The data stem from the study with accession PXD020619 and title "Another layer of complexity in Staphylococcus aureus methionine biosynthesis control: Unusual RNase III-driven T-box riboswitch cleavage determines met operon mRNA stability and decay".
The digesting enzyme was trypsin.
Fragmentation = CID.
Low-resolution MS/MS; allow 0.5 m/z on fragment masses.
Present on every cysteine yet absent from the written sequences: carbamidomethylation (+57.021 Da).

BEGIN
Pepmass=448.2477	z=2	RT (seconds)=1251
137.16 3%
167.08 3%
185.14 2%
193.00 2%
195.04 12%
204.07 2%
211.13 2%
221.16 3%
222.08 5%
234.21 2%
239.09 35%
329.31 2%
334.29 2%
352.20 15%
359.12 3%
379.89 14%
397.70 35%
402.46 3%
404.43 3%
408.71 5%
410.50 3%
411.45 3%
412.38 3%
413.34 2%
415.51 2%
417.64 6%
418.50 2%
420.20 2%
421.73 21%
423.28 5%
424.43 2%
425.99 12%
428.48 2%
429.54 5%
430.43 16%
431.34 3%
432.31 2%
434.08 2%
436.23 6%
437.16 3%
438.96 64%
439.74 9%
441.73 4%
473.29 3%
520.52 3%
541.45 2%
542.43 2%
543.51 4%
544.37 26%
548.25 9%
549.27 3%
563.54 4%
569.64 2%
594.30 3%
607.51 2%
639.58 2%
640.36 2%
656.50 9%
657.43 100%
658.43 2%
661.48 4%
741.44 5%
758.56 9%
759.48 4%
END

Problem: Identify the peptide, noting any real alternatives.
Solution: {"THLANGFK(+8.01)": "99%"}

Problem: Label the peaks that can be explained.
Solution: y4 = 473.29 | y5 = 544.37 | y6 = 657.43 | y7++ = 397.70 | b2 = 239.09 | b3 = 352.20 | b4 = 423.28 | b6 = 594.30 | b7 = 741.44 | y1-H2O = 137.16 | y6-NH3 = 640.36 | b2-H2O = 221.16 | precursor-H2O++ = 438.96 | b4 isotope = 424.43 | y6 isotope = 658.43